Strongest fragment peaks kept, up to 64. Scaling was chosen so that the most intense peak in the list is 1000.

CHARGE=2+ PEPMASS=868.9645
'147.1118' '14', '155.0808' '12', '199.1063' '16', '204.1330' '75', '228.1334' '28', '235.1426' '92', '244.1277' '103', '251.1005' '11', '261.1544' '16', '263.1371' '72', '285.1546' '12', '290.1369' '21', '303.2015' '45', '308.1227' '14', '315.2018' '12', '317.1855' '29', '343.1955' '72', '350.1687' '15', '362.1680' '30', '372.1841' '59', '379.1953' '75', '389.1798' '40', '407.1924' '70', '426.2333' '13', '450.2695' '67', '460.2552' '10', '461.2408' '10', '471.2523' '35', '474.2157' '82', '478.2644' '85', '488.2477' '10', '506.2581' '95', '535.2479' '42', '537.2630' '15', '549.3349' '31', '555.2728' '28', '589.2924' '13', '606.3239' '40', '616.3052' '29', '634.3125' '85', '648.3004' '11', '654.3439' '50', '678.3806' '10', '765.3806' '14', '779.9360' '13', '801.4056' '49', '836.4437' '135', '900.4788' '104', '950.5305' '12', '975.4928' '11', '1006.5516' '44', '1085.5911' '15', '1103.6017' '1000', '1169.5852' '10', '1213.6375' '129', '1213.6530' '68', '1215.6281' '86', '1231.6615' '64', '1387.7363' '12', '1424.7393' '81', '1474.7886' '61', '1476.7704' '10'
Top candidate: VYSGVQPGIGTEVFVGK
Assignment confidence: very strong
Lower-ranked matches: none found
PTMs: none
Theoretical neutral mass: 1735.9145 Da
Protein: Heterogeneous nuclear ribonucleoprotein R (HNRNPR, O43390)
Measured neutral mass: 1735.914 Da
Specificity: one end was not made by the enzyme
Order not shown by the fragments: V1-Y2, G8-I9, G10-T11
Annotated peaks:
ion	m/z
y1+	147.1118
int PG	155.0808
y2+	204.1330
int VQ	228.1334
a2+	235.1426
int SGV	244.1277
int YS	251.1005
b2+	263.1371
int GVQ	285.1546
y3+	303.2015
int YSG	308.1227
b3+	350.1687
int SGVQ	372.1841
a4+	379.1953
b4-H2O+	389.1798
b4+	407.1924
int PGIGT	426.2333
y4+	450.2695
a5+	478.2644
b5-H2O+	488.2477
b5+	506.2581
y5+	549.3349
int PGIGTE	555.2728
a6+	606.3239
b6-H2O+	616.3052
b6+	634.3125
y6+	678.3806
y8+	836.4437
y10+	1006.5516
y11-H2O+	1085.5911
y11+	1103.6017
y12-H2O+	1213.6530
y12+	1231.6615
y14+	1387.7363
y15+	1474.7886

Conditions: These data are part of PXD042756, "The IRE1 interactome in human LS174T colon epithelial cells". Sample organism: Homo sapiens. Sample conditions: strain: LS174T; material: colon epithelial cell line. Cleaved with trypsin. Note that the instrument was Q Exactive. Charge deconvolution was applied to those fragments whose charge was readable.